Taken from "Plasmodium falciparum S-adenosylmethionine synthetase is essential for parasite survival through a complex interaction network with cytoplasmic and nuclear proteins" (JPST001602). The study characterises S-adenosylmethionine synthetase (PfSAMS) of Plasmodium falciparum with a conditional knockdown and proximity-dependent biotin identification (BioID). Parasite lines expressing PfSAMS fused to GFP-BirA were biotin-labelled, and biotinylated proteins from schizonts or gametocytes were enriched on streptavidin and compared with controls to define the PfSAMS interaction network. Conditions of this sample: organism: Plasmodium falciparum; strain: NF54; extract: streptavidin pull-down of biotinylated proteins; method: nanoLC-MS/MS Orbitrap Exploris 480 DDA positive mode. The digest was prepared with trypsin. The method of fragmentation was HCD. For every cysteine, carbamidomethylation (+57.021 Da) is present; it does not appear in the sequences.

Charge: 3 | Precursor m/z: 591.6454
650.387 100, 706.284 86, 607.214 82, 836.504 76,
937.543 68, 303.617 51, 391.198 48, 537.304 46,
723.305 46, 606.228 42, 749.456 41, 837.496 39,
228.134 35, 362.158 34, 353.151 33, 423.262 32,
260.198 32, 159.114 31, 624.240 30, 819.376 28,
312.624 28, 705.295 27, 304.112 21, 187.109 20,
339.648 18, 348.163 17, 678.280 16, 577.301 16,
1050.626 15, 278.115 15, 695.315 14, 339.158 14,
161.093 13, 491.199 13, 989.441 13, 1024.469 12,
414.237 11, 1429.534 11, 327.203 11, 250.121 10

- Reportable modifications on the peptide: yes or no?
  The answer is no.

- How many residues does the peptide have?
  The peptide is 15 residues long.

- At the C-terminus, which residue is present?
  Lysine [K].

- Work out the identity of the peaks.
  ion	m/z
internal SV-CO	159.114
internal SV	187.109
internal LN	228.134
internal NY-CO	250.121
y2	260.198
internal NY	278.115
b5-H2O++	303.617
b5-NH3++	304.112
b5++	312.624
internal VLN	327.203
b6-H2O++	353.151
b6++	362.158
internal LNY	391.198
internal SVLN	414.237
y3	423.262
b4-H2O	491.199
y4	537.304
b5-H2O	606.228
b5-NH3	607.214
b5	624.240
y5	650.387
a6	695.315
b6-H2O	705.295
b6-NH3	706.284
b6	723.305
y6	749.456
b7-NH3	819.376
y8	937.543
b9	1024.469
y9	1050.626

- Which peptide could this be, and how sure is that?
  QNEHDVLTSVLNYLK
Probability correct: 0.99
Lower-ranked matches: -

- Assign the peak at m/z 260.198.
  m/z 260.198 is assigned as y2, that is, the last 2 residues (LK), charge 1+.

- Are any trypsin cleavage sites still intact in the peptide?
  No site was missed.